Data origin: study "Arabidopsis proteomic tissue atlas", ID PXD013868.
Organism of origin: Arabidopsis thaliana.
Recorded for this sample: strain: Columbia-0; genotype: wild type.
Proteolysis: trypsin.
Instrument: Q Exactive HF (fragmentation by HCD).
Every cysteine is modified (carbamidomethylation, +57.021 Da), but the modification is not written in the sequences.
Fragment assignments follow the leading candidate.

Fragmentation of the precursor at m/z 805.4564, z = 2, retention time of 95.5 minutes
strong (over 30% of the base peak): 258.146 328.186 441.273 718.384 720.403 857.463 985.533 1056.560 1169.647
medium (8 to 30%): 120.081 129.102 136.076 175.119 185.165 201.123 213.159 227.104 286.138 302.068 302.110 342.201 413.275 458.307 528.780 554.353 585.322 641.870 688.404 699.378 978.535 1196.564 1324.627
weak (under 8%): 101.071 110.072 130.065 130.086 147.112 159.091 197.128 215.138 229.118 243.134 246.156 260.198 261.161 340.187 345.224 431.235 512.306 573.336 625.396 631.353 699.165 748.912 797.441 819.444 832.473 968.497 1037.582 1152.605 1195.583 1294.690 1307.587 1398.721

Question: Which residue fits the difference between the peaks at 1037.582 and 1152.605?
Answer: Difference 115.023, in line with aspartate (D) (residue mass 115.027).

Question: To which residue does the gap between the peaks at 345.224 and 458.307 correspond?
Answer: The spacing of 113.083 matches leucine or isoleucine (L/I), whose residue mass is 113.084.

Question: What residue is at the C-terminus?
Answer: It is arginine (R).

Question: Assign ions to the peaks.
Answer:
- 175.119: y1+ +R
- 246.156: y2+ +A
- 345.224: y3+ +V
- 458.307: y4+ +I
- 573.336: y5+ +D
- 720.403: y6+ +F
- 857.463: y7+ +H
- 985.533: y8+ +Q
- 1056.560: y9+ +A
- 528.780: y9++
- 1169.647: y10+ +L
- 585.322: y10++
- 641.870: y11++ +I
- 699.378: y12++ +D
- 748.912: y13++ +V
- 213.159: b2+ +LV
- 328.186: b3+ +D
- 441.273: b4+ +I
- 554.353: b5+ +L
- 625.396: b6+ +A
- 1037.582: b9+ +QHF
- 1152.605: b10+ +D
- 968.497: y8-NH3+
- 185.165: a2+
- 413.275: a4+
- 201.123: int(DI-CO)
- 229.118: int(DI)
- 342.201: int(DIL)
- 101.071: immonium Q
- 110.072: immonium H
- 120.081: immonium F

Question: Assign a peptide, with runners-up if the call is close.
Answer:
- LVDILAQHFDIVAR, 0.99

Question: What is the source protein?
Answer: Adenylosuccinate synthetase, chloroplastic (PURA, Q96529), residues 84 to 97.

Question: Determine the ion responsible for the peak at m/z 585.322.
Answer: The signal at m/z 585.322 corresponds to y10++, namely the last 10 residues (LAQHFDIVAR), charge 2+.

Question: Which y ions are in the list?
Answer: y1, y2, y3, y4, y5, y6, y7, y8, y9, y10, y11, y12 and y13.